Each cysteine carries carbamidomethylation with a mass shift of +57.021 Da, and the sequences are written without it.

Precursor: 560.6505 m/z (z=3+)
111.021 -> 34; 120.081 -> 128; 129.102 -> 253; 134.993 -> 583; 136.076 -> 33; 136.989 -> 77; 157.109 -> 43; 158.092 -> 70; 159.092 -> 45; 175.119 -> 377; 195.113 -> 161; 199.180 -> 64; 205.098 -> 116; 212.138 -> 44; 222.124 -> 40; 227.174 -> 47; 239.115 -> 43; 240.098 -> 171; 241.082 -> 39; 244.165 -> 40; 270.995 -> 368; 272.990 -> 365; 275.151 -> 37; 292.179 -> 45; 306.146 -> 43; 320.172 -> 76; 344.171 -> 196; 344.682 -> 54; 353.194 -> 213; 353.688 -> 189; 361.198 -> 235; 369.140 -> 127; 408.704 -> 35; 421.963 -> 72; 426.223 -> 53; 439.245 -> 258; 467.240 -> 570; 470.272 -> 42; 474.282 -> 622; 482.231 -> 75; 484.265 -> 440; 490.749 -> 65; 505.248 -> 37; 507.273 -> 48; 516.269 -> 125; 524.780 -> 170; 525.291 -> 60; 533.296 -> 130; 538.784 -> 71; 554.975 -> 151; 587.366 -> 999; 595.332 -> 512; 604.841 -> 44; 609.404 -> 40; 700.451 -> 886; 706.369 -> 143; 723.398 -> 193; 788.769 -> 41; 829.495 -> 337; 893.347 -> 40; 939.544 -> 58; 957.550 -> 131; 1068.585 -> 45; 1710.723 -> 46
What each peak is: 175.119 y1 +R; 361.198 y2 +W; 474.282 y3 +L; 587.366 y4 +I; 700.451 y5 +I; 829.495 y6 +E; 957.550 y7 +Q; 320.172 b2 +RY; 467.240 b3 +F; 595.332 b4 +K; 723.398 b5 +Q; 490.749 b7++ +QE; 157.109 y1-H2O; 158.092 y1-NH3; 344.171 y2-NH3; 939.544 y7-H2O; 470.272 y7-H2O++; 1068.585 y8-NH3; 706.369 b5-NH3; 353.194 b5-H2O++; 353.688 b5-NH3++; 538.784 b8-NH3++; 292.179 a2; 439.245 a3; 554.975 p-NH3+++; 199.180 II-CO internal; 227.174 II internal; 120.081 imm F; 136.076 imm Y; 159.092 imm W
Shortlist:
  RYFKQQEIILWR	near certain
Molecular formula: C80H122N22O18
Mass error: -0.6 ppm
Bond coverage: 10 of 11
Taxon: Homo sapiens
Order not fixed by the main ion series: R1-Y2

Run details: The sample was taken from Homo sapiens. Proteins were cut into peptides with trypsin. Fragmentation = HCD.